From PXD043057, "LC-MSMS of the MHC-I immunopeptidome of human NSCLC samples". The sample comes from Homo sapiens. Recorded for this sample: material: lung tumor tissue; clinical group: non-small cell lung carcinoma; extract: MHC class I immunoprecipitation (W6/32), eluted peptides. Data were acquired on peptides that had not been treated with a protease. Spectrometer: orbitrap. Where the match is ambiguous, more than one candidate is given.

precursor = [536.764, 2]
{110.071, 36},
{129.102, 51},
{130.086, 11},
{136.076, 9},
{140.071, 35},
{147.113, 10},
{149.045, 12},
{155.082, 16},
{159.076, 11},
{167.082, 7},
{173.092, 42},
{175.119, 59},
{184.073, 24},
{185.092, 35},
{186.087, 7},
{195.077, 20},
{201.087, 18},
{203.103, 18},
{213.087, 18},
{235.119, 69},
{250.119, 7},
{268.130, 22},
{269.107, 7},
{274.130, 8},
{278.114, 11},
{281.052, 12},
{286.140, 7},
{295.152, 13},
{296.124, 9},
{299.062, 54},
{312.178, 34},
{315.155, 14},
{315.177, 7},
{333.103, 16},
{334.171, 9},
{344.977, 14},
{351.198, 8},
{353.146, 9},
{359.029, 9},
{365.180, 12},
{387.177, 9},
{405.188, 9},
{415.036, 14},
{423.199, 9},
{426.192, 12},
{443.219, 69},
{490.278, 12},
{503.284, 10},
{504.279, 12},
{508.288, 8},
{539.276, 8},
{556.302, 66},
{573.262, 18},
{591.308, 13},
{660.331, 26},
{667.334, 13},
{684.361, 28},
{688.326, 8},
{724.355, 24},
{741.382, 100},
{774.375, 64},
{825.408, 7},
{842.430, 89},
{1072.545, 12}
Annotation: y1 (175.119); y2 (312.178); y3 (443.219); y4 (556.302); y5 (684.361); y6 (741.382); y7 (842.430); y2-17 (295.152); y3-17 (426.192); y4-17 (539.276); y5-17 (667.334); y5-17(2+) (334.171); y6-17 (724.355); y7-17 (825.408); b2-18 (213.087); a2 (203.103); internal-TG (159.076); internal-GQ (186.087); internal-MH (269.107); imm. H (110.071)
Proposed peptide: ETTGQIMHR [0.99]
Molecular formula: C43H73N15O15S | Calculated monoisotopic mass: 1071.5131 Da | Intensity explained: 44% | Cleavages seen: 7 of 8 | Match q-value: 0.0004 | Protein match: Nipped-B-like protein (NIPBL, Q6KC79) | Position in protein: 1711-1719 | Precursor neutral mass: 1071.513 Da